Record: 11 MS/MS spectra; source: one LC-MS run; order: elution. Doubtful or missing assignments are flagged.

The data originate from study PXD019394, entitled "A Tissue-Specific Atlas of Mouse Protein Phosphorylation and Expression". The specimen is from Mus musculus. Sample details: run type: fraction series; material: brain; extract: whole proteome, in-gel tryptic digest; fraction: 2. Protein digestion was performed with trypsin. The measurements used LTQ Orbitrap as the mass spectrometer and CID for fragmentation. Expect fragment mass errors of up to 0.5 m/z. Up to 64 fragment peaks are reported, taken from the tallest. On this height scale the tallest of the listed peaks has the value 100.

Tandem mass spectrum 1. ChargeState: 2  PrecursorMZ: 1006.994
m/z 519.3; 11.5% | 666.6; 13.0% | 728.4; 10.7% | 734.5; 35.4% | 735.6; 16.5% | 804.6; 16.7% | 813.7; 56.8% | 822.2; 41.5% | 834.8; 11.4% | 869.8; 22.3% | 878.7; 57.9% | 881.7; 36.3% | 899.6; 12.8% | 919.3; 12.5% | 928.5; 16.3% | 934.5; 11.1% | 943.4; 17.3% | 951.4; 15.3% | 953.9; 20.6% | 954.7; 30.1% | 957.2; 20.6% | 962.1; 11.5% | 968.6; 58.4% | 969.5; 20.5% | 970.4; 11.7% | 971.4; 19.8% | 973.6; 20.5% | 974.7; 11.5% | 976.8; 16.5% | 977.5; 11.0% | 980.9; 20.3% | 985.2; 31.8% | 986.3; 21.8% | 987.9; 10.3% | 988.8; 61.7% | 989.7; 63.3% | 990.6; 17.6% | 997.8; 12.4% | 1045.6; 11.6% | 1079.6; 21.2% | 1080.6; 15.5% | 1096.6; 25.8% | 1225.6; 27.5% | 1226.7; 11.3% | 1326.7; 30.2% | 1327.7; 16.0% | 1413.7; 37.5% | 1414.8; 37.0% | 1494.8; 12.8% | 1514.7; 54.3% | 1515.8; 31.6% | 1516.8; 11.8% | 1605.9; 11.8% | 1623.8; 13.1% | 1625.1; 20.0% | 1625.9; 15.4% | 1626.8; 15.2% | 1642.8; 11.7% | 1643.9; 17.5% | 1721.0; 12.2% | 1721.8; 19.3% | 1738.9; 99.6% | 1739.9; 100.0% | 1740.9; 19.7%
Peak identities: 519.3 is y4, 734.5 is y6, 881.7 is y7, 968.6 is y8, 1096.6 is y9, 1225.6 is y10, 1326.7 is y11, 1413.7 is y12, 1514.7 is y13, 1642.8 is y14, 822.2 is y14 2+, 878.7 is y15 2+, 1045.6 is b10, 1494.8 is b14, 1623.8 is b15, 1738.9 is b16, 951.4 is y8-NH3, 1605.9 is b15-H2O, 1721.8 is b16-NH3, 735.6 is y6 M+1, 969.5 is y8 M+1, 1226.7 is y10 M+1, 1327.7 is y11 M+1, 1414.8 is y12 M+1, 1515.8 is y13 M+1, 1739.9 is b16 M+1
Leading candidate: TGVIQTSTEQSFSKEDQK
Chance of being right: 99%
PTMs: none | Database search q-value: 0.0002 | Species: Mus musculus

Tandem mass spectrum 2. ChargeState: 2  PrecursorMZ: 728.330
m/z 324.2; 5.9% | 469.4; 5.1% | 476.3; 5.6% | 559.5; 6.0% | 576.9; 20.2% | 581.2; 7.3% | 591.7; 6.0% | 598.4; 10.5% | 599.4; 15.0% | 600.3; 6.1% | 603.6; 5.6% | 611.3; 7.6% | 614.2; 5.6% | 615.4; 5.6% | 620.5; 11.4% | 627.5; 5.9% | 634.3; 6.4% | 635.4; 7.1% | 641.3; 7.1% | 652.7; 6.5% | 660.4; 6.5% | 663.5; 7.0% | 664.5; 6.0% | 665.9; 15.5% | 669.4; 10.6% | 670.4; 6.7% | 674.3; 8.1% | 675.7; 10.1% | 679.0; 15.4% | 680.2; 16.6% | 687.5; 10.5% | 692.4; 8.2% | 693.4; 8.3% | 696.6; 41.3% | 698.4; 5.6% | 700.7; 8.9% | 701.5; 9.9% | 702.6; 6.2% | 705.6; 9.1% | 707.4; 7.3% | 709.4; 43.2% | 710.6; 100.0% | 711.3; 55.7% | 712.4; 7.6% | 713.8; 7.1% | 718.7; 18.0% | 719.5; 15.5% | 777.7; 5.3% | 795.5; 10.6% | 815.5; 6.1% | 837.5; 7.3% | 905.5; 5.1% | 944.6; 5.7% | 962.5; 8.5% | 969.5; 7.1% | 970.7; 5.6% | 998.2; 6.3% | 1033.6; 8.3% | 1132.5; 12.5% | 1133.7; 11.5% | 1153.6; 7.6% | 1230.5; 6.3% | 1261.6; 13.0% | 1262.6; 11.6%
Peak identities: 641.3 is y5, 969.5 is y8, 1132.5 is y9, 1261.6 is y10, 324.2 is b3, 687.5 is b6, 815.5 is b7, 962.5 is b8, 1033.6 is b9, 469.4 is b4-H2O, 669.4 is b6-H2O, 944.6 is b8-H2O, 970.7 is y8 M+1, 1262.6 is y10 M+1
Leading candidate: GHEYSIQFAEM[+15.9949]K
Chance of being right: 90%
PTMs: oxidation on M11 | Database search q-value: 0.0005 | Species: Mus musculus

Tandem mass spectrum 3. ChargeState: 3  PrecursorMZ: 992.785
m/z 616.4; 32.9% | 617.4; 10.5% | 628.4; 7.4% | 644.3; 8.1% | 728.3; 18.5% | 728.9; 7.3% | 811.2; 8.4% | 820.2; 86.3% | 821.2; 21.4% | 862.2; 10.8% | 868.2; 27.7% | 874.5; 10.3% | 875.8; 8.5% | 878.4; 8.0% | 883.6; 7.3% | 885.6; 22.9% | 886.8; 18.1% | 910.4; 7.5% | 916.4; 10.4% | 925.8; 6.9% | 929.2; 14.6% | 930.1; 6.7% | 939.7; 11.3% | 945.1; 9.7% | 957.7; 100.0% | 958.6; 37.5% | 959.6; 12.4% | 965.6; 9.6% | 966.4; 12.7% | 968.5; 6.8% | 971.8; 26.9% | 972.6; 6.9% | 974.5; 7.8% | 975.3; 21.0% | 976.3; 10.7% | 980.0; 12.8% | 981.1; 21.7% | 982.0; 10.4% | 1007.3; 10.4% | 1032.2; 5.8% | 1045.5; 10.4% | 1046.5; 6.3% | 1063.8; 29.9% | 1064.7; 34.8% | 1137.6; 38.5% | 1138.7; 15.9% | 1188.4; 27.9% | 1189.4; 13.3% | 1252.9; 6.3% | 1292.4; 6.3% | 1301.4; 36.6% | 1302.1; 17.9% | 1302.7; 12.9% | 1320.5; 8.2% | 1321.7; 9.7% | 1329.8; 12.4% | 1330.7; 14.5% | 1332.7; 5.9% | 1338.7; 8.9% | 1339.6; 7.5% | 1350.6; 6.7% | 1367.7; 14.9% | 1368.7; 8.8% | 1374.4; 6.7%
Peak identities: 628.4 is y5, 820.2 is y14 2+, 885.6 is y15 2+, 957.7 is y17 2+, 1007.3 is y18 2+, 1137.6 is y20 2+, 1188.4 is y21 2+, 1252.9 is y22 2+, 1301.4 is y23 2+, 1329.8 is y24 2+, 1338.7 is b14, 1045.5 is b11-H2O, 874.5 is y7 or b18 2+
Leading candidate: SGSSGPETFNVGSMPSPQQQVM[+15.9949]VGQMHR
Chance of being right: 45%
Runners-up: SGSSGPETFNVGSMPSPQQQVMVGQM[+15.9949]HR, 45%
The fragments leave the site open.
Species: Mus musculus

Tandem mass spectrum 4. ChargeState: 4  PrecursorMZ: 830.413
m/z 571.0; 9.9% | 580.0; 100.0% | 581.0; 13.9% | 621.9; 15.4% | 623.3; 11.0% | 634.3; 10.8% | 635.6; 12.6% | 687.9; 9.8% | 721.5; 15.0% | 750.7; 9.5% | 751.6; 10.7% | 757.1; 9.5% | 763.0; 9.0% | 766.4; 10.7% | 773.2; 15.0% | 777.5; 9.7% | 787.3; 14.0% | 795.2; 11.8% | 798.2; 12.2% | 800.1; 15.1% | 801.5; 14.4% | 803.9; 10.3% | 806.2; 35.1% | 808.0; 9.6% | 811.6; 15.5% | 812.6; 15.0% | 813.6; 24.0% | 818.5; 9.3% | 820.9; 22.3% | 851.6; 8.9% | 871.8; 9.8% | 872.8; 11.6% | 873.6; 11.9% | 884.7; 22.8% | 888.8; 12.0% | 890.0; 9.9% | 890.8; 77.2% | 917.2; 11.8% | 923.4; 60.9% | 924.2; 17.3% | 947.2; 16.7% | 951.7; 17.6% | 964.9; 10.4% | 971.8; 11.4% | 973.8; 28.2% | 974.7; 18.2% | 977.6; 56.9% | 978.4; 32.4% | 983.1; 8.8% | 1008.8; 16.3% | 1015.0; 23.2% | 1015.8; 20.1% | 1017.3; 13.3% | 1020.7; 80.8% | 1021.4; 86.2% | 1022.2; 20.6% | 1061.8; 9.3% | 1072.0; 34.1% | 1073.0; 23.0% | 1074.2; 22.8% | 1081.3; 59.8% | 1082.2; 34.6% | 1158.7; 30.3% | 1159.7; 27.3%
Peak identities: 1061.8 is y9, 1158.7 is y10, 580.0 is y10 2+, 873.6 is y16 2+, 947.2 is y17 2+, 923.4 is y25 3+, 977.6 is y26 3+, 1020.7 is y27 3+, 973.8 is b17 2+, 1017.3 is b18 2+, 1081.3 is b19 2+, 1072.0 is b19-H2O 2+, 1159.7 is y10 M+1
Leading candidate: VC[+57.0215]EYVGTLEHTHFSDGISQPPLTIHQPQK
Chance of being right: 99%
PTMs: carbamidomethylation on C2 | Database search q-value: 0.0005 | Species: Mus musculus

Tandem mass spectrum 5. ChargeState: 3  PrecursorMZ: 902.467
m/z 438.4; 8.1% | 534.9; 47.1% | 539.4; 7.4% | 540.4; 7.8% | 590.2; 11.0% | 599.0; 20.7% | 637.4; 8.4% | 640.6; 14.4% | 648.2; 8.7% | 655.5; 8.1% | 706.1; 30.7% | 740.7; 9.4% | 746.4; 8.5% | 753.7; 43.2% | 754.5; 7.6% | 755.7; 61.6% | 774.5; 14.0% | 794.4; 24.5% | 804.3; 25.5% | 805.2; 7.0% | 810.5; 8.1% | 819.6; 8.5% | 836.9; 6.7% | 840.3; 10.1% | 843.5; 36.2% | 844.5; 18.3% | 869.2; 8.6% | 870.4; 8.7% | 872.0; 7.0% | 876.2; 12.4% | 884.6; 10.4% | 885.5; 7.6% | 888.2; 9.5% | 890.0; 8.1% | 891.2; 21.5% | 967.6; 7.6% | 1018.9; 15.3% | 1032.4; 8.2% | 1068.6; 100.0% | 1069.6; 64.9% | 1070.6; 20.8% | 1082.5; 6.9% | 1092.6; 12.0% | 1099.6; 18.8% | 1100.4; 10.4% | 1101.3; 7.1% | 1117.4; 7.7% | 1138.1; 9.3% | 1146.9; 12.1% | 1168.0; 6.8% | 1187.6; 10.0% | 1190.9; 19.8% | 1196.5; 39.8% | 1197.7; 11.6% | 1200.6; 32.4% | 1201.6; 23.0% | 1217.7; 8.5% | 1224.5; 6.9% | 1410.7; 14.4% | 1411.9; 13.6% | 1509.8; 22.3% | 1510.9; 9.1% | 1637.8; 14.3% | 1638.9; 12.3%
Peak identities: 746.4 is y6, 843.5 is y7, 1068.6 is y9, 534.9 is y9 2+, 599.0 is y10 2+, 753.7 is y13 2+, 804.3 is y14 2+, 1146.9 is y21 2+, 655.5 is b8, 1099.6 is b12, 1200.6 is b13, 1410.7 is b15, 706.1 is b15 2+, 1509.8 is b16, 755.7 is b16 2+, 1637.8 is b17, 819.6 is b17 2+, 637.4 is b8-H2O, 640.6 is b14-H2O 2+, 810.5 is b17-H2O 2+, 1092.6 is b22-H2O 2+, 1196.5 is y10 or y22 2+, 844.5 is y7 M+1, 1069.6 is y9 M+1, 1100.4 is b12 M+1, 1201.6 is b13 M+1, 1411.9 is b15 M+1, 1510.9 is b16 M+1, 1638.9 is b17 M+1
Leading candidate: GSGLVGALDEAETPLVQPQPELEVEK
Chance of being right: 90%
PTMs: none | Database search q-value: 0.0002 | Species: Mus musculus

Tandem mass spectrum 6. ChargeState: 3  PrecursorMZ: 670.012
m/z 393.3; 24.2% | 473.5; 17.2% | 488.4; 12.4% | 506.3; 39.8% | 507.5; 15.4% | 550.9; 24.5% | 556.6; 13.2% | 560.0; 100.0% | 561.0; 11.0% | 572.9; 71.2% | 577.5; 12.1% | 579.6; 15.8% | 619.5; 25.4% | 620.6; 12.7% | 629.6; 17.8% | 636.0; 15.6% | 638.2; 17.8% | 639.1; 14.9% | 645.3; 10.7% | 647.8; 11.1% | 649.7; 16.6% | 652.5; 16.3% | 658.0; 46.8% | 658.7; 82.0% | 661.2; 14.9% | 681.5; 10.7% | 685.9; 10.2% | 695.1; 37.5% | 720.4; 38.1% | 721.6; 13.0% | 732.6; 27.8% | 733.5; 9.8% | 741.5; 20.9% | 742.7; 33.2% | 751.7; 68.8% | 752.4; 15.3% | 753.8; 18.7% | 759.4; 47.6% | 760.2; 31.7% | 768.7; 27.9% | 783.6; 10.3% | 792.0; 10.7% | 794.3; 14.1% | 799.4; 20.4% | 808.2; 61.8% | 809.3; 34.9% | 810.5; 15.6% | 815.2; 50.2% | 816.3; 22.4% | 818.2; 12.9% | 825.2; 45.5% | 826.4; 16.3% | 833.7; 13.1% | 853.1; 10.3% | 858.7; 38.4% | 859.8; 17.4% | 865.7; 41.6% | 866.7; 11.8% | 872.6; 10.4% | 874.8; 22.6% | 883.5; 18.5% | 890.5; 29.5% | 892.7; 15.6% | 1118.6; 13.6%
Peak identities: 720.4 is y6, 1118.6 is y10, 560.0 is y10 2+, 768.7 is y14 2+, 818.2 is y15 2+, 874.8 is y16 2+, 473.5 is b4, 658.7 is b6, 759.4 is b7, 890.5 is b8, 741.5 is b7-H2O, 721.6 is y6 M+1
Leading candidate: FLLVGQTMPTSLDEDLTK
Chance of being right: 90%
PTMs: none | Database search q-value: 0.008 | Species: Mus musculus

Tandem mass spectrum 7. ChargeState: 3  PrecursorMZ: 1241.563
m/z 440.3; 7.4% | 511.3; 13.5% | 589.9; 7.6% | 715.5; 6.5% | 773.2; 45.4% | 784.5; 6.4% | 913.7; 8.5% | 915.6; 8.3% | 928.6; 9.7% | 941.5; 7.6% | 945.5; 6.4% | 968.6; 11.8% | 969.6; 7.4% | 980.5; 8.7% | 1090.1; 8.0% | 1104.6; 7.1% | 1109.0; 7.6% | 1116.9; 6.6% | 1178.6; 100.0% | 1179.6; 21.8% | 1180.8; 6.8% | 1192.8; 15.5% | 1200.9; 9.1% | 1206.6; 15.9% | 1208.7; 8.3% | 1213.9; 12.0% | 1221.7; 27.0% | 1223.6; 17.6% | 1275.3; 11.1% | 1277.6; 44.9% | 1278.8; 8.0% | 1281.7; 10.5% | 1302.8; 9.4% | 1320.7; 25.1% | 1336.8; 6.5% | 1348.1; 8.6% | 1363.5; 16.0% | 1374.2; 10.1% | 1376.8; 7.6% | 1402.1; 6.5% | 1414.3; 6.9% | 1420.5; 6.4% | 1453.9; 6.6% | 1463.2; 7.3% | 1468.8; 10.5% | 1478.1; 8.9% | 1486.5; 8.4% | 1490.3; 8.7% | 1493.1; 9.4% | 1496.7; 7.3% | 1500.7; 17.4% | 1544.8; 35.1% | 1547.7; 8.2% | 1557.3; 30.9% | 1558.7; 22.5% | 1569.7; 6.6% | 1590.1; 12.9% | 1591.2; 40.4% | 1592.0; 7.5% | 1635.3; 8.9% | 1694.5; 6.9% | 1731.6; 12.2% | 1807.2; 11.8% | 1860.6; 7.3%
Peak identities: 968.6 is y8, 1178.6 is y10, 589.9 is y10 2+, 1277.6 is y11, 1376.8 is y12, 1544.8 is y14, 773.2 is y14 2+, 928.6 is y17 2+, 1221.7 is y22 2+, 1363.5 is y25 2+, 1493.1 is y28 2+, 1557.3 is y29 2+, 440.3 is b4, 511.3 is b5, 941.5 is b9, 1281.7 is b13, 1090.1 is b21 2+, 1223.6 is b24 2+, 1486.5 is b29 2+, 980.5 is b10-H2O, 1558.7 is b30-H2O 2+, 969.6 is y8 M+1, 1179.6 is y10 M+1, 1278.8 is y11 M+1
Leading candidate: [-17.0265]-QEQAAVEDSGPGEINEDDPDVPAVVPLSEYDAVER
Chance of being right: 90%
PTMs: cyclisation to pyroglutamate on the N-terminus | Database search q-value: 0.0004 | Species: Mus musculus

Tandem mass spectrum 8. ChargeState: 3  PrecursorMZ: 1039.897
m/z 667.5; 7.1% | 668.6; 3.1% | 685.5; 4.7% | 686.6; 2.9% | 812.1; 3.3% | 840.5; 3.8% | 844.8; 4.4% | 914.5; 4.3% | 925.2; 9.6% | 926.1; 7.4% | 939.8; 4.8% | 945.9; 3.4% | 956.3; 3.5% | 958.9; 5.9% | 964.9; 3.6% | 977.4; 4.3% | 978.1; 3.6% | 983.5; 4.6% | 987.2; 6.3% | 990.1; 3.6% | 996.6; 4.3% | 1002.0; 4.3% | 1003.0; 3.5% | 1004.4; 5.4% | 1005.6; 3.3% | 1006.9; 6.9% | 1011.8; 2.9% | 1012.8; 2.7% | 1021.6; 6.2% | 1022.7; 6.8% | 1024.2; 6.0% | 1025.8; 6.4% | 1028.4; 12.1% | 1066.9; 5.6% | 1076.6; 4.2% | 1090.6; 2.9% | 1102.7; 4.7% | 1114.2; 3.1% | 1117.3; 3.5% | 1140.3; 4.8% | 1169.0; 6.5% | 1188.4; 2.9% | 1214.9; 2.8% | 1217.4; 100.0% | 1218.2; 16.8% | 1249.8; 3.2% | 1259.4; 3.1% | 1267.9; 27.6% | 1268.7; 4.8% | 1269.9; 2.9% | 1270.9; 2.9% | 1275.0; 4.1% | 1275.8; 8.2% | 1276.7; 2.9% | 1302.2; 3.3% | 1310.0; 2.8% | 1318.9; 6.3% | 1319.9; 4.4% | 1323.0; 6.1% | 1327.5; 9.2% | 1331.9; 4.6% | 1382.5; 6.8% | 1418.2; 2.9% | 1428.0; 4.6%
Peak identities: 1217.4 is y23 2+, 1267.9 is y24 2+, 685.5 is b7
Leading candidate: AVIATQTPGFEPAVILPATILESDGERPPK
Chance of being right: 90%
PTMs: none | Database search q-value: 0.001 | Species: Mus musculus

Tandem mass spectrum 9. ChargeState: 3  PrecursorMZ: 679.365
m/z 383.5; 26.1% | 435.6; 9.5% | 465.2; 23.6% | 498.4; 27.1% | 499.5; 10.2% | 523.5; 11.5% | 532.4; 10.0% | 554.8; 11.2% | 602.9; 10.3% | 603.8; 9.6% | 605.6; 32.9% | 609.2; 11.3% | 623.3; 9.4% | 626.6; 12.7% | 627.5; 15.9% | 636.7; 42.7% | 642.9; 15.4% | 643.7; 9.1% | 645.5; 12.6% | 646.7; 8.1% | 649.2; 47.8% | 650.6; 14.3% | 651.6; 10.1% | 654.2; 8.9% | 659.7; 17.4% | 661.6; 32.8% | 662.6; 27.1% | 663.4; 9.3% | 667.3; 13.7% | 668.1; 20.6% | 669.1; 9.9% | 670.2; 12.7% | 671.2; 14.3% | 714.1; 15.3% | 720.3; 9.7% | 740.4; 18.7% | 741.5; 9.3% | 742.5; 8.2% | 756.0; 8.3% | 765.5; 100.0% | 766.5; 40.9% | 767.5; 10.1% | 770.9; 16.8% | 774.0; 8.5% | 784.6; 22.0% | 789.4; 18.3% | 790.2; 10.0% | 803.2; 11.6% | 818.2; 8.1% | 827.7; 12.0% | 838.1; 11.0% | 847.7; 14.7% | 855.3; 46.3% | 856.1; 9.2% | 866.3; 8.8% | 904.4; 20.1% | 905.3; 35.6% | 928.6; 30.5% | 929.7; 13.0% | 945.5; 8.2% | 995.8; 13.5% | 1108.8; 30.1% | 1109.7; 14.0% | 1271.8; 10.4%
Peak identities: 765.5 is y6, 383.5 is y6 2+, 928.6 is y7, 605.6 is y10 2+, 649.2 is y11 2+, 855.3 is y15 2+, 627.5 is b6, 740.4 is b7, 827.7 is b8, 995.8 is b10, 1108.8 is b11, 554.8 is b11 2+, 1271.8 is b12, 636.7 is b12 2+, 498.4 is b5 or b10 2+, 741.5 is b7 M+1, 766.5 is y6 M+1, 929.7 is y7 M+1, 1109.7 is b11 M+1
Leading candidate: DLVGLELSPALYPM[+15.9949]LFNK
Chance of being right: 99%
PTMs: oxidation on M14 | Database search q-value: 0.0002 | Species: Mus musculus

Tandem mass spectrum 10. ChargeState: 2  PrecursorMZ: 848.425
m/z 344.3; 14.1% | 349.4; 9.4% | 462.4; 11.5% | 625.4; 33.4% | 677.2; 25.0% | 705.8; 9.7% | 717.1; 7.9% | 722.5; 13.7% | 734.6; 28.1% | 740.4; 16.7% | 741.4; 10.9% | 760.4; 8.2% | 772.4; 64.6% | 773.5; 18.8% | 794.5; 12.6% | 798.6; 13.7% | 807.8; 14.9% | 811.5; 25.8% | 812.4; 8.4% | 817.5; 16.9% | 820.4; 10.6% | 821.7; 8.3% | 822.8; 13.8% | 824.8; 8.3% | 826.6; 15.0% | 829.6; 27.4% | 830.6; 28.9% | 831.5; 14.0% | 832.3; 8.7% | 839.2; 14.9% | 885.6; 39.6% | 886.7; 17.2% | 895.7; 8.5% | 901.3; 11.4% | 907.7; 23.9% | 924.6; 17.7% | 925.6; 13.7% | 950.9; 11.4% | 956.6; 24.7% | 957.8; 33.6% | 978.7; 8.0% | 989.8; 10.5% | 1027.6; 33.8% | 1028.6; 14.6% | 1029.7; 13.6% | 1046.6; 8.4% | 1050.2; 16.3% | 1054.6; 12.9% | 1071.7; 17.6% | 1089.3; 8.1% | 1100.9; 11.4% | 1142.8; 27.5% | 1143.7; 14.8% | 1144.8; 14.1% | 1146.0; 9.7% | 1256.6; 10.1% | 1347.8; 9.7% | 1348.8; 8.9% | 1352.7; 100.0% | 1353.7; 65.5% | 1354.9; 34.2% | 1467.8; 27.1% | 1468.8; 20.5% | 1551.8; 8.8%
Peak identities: 349.4 is y3, 462.4 is y4, 625.4 is y5, 772.4 is y6, 885.6 is y7, 956.6 is y8, 1027.6 is y9, 1142.8 is y10, 1352.7 is y12, 677.2 is y12 2+, 1467.8 is y13, 734.6 is y13 2+, 344.3 is b3, 740.4 is b7, 811.5 is b8, 924.6 is b9, 1071.7 is b10, 1347.8 is b12, 794.5 is b8-NH3, 1054.6 is b10-NH3, 773.5 is y6 M+1, 812.4 is b8 M+1, 886.7 is y7 M+1, 1028.6 is y9 M+1, 1143.7 is y10 M+1, 1348.8 is b12 M+1, 1353.7 is y12 M+1, 1468.8 is y13 M+1
Leading candidate: NNDPLDAAIFYLAMK
Chance of being right: 99%
PTMs: none | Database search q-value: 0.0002 | Species: Mus musculus

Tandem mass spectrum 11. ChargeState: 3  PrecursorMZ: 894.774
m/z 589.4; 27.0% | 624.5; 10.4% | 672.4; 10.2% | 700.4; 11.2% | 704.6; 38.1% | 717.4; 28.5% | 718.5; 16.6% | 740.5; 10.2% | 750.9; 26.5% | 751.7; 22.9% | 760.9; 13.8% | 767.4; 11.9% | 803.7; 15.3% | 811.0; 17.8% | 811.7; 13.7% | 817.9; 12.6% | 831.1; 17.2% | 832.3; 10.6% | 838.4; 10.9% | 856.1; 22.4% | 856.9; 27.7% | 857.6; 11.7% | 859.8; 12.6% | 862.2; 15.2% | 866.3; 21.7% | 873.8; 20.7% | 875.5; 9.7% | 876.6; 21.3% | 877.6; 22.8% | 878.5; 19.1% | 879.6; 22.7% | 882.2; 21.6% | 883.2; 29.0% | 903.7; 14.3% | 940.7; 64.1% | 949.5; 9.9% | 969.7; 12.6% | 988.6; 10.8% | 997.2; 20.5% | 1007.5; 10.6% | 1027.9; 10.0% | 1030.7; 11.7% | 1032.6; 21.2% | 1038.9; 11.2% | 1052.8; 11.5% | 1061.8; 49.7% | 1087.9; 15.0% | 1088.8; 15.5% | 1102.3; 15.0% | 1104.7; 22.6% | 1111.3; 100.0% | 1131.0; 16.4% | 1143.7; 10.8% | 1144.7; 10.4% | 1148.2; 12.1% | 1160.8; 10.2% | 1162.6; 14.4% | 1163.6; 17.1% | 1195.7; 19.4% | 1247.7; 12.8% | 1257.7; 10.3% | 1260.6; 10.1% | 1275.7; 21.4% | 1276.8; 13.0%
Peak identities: 589.4 is y5, 717.4 is y6, 903.7 is y7, 1032.6 is y8, 1247.7 is y10, 704.6 is y11 2+, 760.9 is y12 2+, 940.7 is y15 2+, 997.2 is y16 2+, 1061.8 is y17 2+, 1111.3 is y18 2+, 1162.6 is b11, 1275.7 is b12, 1104.7 is b19 2+, 1148.2 is b20 2+, 672.4 is b7-H2O, 1160.8 is y19 2+ or y9, 1276.8 is b12 M+1
Leading candidate: SSTSVVELVM[+15.9949]LLC[+57.0215]SQEWQNSIQK
Chance of being right: 99%
PTMs: oxidation on M10 and carbamidomethylation on C13 | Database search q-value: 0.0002 | Species: Mus musculus